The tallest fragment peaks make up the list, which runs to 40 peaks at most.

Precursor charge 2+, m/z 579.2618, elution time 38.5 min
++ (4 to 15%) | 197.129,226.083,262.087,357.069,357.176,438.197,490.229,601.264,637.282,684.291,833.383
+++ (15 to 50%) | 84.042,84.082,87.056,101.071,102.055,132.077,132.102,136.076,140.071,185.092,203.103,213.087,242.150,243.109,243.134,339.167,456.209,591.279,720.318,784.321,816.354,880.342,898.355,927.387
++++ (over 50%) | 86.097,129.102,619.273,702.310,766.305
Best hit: ETKDYM[Oxidation]NQL (99%)
Elemental formula: C48H76N12O19S
Monoisotopic mass: 1156.5070 Da
Precursor error: +1.7 ppm
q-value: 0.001
Stretches of unproven order: E1-D4
Fragment annotation:
y1 132.102
y5 684.291
b5 637.282
b6 784.321
b7 898.355
y2-18 242.150
y2-17 243.134
y3-17 357.176
b2-18 213.087
b4-18 456.209
b5-18 619.273
b6-64 720.318
b6-18 766.305
b7-18 880.342
a1 102.055
a2 203.103
int. NQ 243.109
int. M[Oxidation]N 262.087
immonium K-17 84.082
immonium L/I 86.097
immonium N 87.056
immonium Q 101.071
immonium Y 136.076

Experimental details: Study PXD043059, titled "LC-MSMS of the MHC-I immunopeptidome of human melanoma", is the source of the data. The material is from Homo sapiens. Tissue or cell lysis in CHAPS buffer, MHC I immunoprecipitation with W6/32 antibody beads, acid elution, C18 stage-tip peptide isolation; nanoLC-MS/MS on Orbitrap (Q Exactive HF / HF-X), positive mode, data-dependent acquisition. Experimental condition: extract: MHC class I immunoprecipitated peptides. Peptides analyzed as is, no protease digest.